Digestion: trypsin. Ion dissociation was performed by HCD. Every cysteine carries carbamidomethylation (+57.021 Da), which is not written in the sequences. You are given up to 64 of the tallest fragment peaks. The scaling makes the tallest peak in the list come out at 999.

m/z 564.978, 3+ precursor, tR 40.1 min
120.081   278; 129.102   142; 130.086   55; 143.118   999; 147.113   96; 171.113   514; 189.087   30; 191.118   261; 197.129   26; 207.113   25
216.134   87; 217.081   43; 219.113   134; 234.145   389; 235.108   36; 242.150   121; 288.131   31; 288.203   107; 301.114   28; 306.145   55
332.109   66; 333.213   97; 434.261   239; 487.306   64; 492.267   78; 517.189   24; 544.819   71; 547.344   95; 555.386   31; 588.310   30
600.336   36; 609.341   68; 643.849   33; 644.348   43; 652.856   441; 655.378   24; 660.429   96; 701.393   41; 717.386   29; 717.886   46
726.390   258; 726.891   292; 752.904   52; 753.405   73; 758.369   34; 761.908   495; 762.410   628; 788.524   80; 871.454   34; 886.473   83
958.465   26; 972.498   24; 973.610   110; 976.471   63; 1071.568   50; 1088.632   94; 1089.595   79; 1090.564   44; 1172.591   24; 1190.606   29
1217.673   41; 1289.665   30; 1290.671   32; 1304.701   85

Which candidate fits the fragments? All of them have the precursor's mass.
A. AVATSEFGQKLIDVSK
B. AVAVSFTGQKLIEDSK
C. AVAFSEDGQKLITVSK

C

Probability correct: 0.99
Labelled peaks: F immonium = 120.08, y1-18 = 129.10, y1-17 = 130.09, a2 = 143.12, y1 = 147.11, b2 = 171.11, int. SE-28 = 189.09, int. AF-28 = 191.12, int. FS-28 = 207.11, y2-18 = 216.13, int. SE = 217.08, int. AF = 219.11, y2 = 234.15, int. FS = 235.11, b3 = 242.15, int. DGQ = 301.11, int. AFS = 306.15, int. SED = 332.11, y3 = 333.21, y4 = 434.26, y9^2+ = 487.31, y10^2+ = 544.82, y5 = 547.34, y11-18^2+ = 600.34, y11^2+ = 609.34, y12-18^2+ = 643.85, y12-17^2+ = 644.35, y12^2+ = 652.86, y6 = 660.43, y13-18^2+ = 717.39, y13-18^2+ isotope = 717.89, y13^2+ = 726.39, y13^2+ isotope = 726.89, y14-18^2+ = 752.90, y14-18^2+ isotope = 753.41, y14^2+ = 761.91, y14^2+ isotope = 762.41, y7 = 788.52, y9 = 973.61, y10 = 1088.63, y11 = 1217.67, y12 = 1304.70